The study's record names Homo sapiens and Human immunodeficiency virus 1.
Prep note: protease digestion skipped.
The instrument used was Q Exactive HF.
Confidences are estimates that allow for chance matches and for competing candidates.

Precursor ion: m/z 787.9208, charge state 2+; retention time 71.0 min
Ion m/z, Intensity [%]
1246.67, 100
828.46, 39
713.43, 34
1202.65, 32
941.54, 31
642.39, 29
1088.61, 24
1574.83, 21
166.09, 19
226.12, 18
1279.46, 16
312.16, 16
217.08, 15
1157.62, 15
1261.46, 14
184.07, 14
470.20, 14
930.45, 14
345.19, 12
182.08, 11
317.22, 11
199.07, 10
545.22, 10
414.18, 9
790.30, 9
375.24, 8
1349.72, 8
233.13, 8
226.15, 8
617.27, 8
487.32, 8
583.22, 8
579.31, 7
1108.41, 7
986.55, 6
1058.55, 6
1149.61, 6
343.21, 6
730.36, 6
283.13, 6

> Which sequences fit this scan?
GPAFNFLDAPAVRVT
Probability correct: 99%
Also possible: -

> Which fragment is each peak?
828.46 is y8; 713.43 is y7; 1202.65 is y11; 941.54 is y9; 642.39 is y6; 1088.61 is y10; 1574.83 is precursor; 226.12 is b3; 470.20 is b5-NH3; 375.24 is y3; 1349.72 is y12; 617.27 is b6-NH3; 730.36 is b7-NH3